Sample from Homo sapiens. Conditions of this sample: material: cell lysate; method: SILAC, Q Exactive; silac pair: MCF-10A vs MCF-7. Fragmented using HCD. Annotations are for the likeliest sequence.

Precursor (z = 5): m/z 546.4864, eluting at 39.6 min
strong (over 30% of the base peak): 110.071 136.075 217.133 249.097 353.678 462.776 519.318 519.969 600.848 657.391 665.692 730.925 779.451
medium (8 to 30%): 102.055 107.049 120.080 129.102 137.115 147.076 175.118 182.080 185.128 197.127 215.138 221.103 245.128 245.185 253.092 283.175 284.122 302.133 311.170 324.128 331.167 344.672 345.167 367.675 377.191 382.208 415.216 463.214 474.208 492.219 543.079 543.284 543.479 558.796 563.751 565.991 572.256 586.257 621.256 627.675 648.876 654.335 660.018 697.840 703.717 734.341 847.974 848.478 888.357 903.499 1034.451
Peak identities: 175.118 y(1) +R | 462.776 y(7)++ | 519.318 y(8)++ +I | 600.848 y(9)++ +Y | 657.391 y(10)++ +I | 730.925 y(11)++ +F | 779.451 y(12)++ +P | 519.969 y(12)+++ | 847.974 y(13)++ +H | 627.675 y(15)+++ +AD | 665.692 y(16)+++ +N | 249.097 b(2) +[Gln->pyro-Glu]-QH | 377.191 b(3) +K | 492.219 b(4) +D | 621.256 b(5) +E | 734.341 b(6) +L | 367.675 b(6)++ | 1034.451 b(9) +NAD | 586.257 b(10)++ +H | 648.876 y(10)-NH3++ | 474.208 b(4)-H2O | 221.103 a(2) | 543.079 p-NH3^5 | 217.133 internal PF-CO | 245.128 internal PF | 253.092 internal DH | 324.128 internal ADH | 102.055 immonium E | 110.071 immonium H | 120.080 immonium F | 136.075 immonium Y | 543.284 p-NH3^5 isotope | 848.478 y(13)++ isotope
Best candidate: [Gln->pyro-Glu]-QHKDELNADHPFIYIIRHNKTR [99%]
Modified residues: cyclisation to pyroglutamate on the N-terminus | Monoisotopic mass: 2727.3994 Da | Backbone bonds with an ion: 14 of 21 | Protein: Serpin B5 (SERPINB5, P36952) | Species: Homo sapiens | Observed mass: 2727.396 Da | Residues the ladder does not order: Q1-H2, A8-D9, I16-T21